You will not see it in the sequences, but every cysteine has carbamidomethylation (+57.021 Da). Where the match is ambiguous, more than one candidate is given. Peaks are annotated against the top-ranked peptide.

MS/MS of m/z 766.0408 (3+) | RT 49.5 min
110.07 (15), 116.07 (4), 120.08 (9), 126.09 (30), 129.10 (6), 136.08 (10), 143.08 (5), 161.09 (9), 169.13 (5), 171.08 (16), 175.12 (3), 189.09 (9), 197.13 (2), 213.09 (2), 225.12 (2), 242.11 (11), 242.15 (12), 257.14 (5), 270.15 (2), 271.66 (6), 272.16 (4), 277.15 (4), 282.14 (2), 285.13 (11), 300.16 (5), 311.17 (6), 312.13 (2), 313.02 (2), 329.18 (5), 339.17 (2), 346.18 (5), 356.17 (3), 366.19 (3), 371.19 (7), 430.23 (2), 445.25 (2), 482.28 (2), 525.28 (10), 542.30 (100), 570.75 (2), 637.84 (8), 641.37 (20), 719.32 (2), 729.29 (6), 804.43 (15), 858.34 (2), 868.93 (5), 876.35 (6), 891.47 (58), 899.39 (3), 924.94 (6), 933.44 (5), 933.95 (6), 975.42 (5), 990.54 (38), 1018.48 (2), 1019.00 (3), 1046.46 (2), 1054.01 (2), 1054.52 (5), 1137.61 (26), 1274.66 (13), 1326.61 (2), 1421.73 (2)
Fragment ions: y1 +R = 175.12; y3 +NG = 346.18; y4 +V = 445.25; y5 +P = 542.30; y5²⁺ = 271.66; y6 +V = 641.37; y7 +Y = 804.43; y8 +S = 891.47; y9 +V = 990.54; y10 +F = 1137.61; y11 +H = 1274.66; y11²⁺ = 637.84; y12 +F = 1421.73; y15²⁺ +EDA = 868.93; y16²⁺ +E = 933.44; y17²⁺ +K[+43.0058] = 1019.00; y18²⁺ +A = 1054.52; b2 +TS = 189.09; y5-NH3 = 525.28; y16-NH3²⁺ = 924.94; b2-H2O = 171.08; b3-H2O = 242.11; b8-NH3 = 858.34; a2 = 161.09; internal VP-CO = 169.13; internal VP = 197.13; internal FH-CO = 257.14; internal FH = 285.13; internal PVN = 311.17; internal AFH = 356.17; Imm-H = 110.07; Imm-F = 120.08; Imm-Y = 136.08; y16²⁺ isotope = 933.95
Ranked matches: {"TSAK[+43.0058]EEDAFHFVSYVPVNGR": 0.99}
Molecular formula: C102H150N28O33; Calculated mass: 2295.0920 Da; Cleavages seen: 15 of 19; Neutral mass: 2295.101 Da; Order not shown by the fragments: T1-S2, E6-A8, N18-G19

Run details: Species: Homo sapiens. Peptides were generated by digestion with trypsin. Fragmentation method: HCD.